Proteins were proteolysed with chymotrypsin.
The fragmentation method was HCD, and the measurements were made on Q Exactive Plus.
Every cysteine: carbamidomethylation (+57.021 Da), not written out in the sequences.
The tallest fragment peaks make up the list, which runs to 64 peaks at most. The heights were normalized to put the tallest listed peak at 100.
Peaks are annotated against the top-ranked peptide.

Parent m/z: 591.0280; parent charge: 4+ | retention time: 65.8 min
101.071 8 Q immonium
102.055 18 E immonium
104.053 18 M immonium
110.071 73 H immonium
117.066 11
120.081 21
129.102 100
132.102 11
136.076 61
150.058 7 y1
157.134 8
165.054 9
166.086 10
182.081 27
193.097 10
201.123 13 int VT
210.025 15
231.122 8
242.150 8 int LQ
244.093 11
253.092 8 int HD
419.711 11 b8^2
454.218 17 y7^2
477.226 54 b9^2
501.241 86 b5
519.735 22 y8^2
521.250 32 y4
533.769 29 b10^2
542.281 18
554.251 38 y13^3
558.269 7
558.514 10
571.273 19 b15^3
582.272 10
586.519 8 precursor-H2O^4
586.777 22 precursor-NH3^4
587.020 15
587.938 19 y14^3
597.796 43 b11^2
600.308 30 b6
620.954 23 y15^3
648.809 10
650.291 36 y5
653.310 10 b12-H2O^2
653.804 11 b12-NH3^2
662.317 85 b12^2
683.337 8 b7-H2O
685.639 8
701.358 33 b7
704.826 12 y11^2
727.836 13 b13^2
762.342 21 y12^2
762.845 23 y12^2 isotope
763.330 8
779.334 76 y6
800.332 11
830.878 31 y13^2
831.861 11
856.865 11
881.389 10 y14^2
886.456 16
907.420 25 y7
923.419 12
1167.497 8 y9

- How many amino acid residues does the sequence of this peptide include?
  20 residues.

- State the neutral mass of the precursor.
  2360.083 Da, where the mass equals 4 times (m/z − 1.00728).

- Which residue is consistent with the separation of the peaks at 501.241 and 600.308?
  The interval measures 99.067 and matches valine (V), residue mass 99.068.

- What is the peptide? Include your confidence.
  RGTADVTHDLQEMKEESRQM
Estimated confidence: 0.99

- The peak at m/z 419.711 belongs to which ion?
  m/z 419.711 = b8^2; the first 8 residues (RGTADVTH), charge 2+.

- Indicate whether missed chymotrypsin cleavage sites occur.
  Uncut after L10; total 1.

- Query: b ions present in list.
  b5, b6, b7, b8, b9, b10, b11, b12, b13 and b15.